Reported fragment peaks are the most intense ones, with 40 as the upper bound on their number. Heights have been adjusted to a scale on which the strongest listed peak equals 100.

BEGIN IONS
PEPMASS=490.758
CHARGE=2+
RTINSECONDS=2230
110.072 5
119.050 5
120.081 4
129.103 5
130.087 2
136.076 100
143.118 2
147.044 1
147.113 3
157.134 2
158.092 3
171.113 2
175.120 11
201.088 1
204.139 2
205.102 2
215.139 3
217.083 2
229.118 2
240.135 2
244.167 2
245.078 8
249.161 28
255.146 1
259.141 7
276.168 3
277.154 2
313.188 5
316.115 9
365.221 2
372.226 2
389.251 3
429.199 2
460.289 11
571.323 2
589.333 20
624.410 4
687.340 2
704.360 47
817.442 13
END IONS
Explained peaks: y1 175.12, y2 276.17, y3 389.25, y4 460.29, y5 589.33, y6 704.36, y7 817.44, b2 277.15, y1-NH3 158.09, y3-NH3 372.23, y5-H2O 571.32, b6-H2O 687.34, a2 249.16, internal EA 201.09, internal LT 215.14, internal DE-CO 217.08, internal LD 229.12, internal DE 245.08, internal DEA 316.12, internal LDEA 429.20, imm. Y 136.08
Hits: {"YLDEALTR": "confident"}
Mods: none

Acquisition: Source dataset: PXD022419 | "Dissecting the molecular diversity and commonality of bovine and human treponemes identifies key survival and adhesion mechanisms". Protease: trypsin. The peptides were measured on Q Exactive.